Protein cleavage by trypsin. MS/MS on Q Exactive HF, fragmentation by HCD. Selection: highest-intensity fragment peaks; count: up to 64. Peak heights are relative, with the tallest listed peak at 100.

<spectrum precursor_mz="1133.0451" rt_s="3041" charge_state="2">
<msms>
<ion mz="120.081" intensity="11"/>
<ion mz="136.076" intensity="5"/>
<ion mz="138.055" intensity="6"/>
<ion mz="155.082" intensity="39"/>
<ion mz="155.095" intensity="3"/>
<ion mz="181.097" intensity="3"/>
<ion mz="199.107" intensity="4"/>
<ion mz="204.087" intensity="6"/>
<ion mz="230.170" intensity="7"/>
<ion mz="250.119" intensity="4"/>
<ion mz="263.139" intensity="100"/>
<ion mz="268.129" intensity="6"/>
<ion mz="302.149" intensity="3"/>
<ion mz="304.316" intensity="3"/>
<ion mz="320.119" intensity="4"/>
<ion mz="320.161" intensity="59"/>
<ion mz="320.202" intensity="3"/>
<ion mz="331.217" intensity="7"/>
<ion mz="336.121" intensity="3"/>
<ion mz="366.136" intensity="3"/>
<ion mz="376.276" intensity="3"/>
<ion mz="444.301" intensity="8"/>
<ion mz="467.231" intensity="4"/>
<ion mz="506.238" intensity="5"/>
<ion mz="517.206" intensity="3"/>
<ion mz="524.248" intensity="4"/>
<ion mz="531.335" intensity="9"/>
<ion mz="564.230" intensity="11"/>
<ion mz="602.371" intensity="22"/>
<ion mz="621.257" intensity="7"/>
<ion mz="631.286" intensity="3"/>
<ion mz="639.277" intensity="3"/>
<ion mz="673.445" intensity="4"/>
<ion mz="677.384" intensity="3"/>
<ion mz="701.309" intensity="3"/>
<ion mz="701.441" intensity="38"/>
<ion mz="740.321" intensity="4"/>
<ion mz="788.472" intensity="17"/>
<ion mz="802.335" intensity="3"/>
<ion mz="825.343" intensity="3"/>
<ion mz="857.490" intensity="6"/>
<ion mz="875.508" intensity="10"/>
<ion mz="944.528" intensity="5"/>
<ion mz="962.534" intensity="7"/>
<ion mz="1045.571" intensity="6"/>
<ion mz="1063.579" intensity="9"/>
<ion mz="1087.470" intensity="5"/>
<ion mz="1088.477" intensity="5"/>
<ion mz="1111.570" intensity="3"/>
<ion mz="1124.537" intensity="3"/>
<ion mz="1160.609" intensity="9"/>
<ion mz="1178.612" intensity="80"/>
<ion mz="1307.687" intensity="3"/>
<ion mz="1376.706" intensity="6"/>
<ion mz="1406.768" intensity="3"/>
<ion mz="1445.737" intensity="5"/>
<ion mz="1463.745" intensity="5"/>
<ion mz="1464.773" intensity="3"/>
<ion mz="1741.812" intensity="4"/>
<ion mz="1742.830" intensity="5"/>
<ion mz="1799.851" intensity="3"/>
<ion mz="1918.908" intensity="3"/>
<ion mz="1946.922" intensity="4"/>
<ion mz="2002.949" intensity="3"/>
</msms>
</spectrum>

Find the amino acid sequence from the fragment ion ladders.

At charge 2+, a precursor m/z of 1133.0451 gives a neutral mass of 2264.076 Da.

y series, read from the C-terminus, beginning at water plus a proton (19.018):
y2 263.139: +244.121 = a gap (could be F + P, or L/I + M, in either order)
y3 320.161: +57.022 = G
y4 467.231: +147.070 = F
y5 524.248: +57.017 = G
y6 639.277: +115.029 = D
y7 802.335: +163.058 = Y
y ion 1087.470: +285.135 = a gap (could be E + R, or V + W, in either order)
Whole peptide (MH+) minus the last y ion: 1177.61 = an unread stretch

b ions, from the N-terminus, starting at a proton (1.007):
b1 331.217: +330.210 = T with the terminal +229.16
b2 444.301: +113.084 = L/I
b3 531.335: +87.034 = S
b4 602.371: +71.036 = A
b5 701.441: +99.070 = V
b6 788.472: +87.031 = S
b7 875.508: +87.036 = S
b8 962.534: +87.026 = S
b9 1063.579: +101.045 = T
b10 1178.612: +115.033 = D
b12 1376.706: +198.094 = a gap (could be P + T, in either order)
b13 1463.745: +87.039 = S
b ion 2002.949: +539.204 = an unread stretch
Remainder from the last b ion to MH+ minus water: 244.12 = a gap (could be F + P, or L/I + M, in either order)

Combined: [TMT6plex]-TLSAVSSSTD<gap 198.094>SYDGFG<gap 244.121>. These steps give only the mass of each gap. Any L could be I.

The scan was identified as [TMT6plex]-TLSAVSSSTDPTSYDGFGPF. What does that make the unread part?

198.094 = PT (calculated 198.100)
244.121 = PF (calculated 244.121)
Whole peptide: calculated 2264.069 Da, measured 2264.076.

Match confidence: 0.99
Matched peaks: 263.139 y2; 320.161 y3; 467.231 y4; 524.248 y5; 639.277 y6; 802.335 y7; 1087.470 y10; 331.217 b1; 444.301 b2; 531.335 b3; 602.371 b4; 701.441 b5; 788.472 b6; 875.508 b7; 962.534 b8; 1063.579 b9; 1178.612 b10; 1376.706 b12; 1463.745 b13; 2002.949 b18; 302.149 y3-H2O; 857.490 b7-H2O; 944.528 b8-H2O; 1045.571 b9-H2O; 1160.609 b10-H2O; 1445.737 b13-H2O; 673.445 a5; 1124.537 precursor-NH3++; 155.082 int GP; 181.097 int PT-H2O; 199.107 int PT; 336.121 int YDG; 564.230 int PTSYD; 120.081 imm. F; 136.076 imm. Y; 230.170 tag ion; 1088.477 y10 13C